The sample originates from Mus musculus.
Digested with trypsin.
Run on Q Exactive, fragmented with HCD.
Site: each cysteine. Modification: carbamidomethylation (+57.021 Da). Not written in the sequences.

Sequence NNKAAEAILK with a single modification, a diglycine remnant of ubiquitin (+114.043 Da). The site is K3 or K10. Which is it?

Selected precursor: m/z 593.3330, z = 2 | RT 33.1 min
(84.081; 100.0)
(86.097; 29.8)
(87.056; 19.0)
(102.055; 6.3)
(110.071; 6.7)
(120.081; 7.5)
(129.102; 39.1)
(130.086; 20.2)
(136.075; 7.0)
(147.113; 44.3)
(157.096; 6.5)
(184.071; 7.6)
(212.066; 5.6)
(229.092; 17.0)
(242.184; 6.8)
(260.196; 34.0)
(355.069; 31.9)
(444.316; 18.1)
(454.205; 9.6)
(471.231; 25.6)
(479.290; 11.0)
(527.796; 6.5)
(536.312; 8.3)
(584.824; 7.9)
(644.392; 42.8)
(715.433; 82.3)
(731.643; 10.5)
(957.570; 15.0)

There is a fit between y1 at 147.113, y6 at 644.392 and y7 at 715.433 and K3, and none between y1 at 147.113, y6 at 644.392 and y7 at 715.433 and K10. The site is K3, that is, NNK[GG]AAEAILK.

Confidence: 99%
Explained peaks:
84.081  imm. K-NH3
86.097  imm. L/I
87.056  a1
102.055  imm. E
129.102  y1-H2O
130.086  y1-NH3
147.113  y1
212.066  b2-NH3
229.092  b2
242.184  y2-H2O
260.196  y2
444.316  y4
454.205  b3-NH3
471.231  b3
479.290  y8²⁺
527.796  y9-NH3²⁺
536.312  y9²⁺
584.824  precursor-NH3²⁺
644.392  y6
715.433  y7
957.570  y8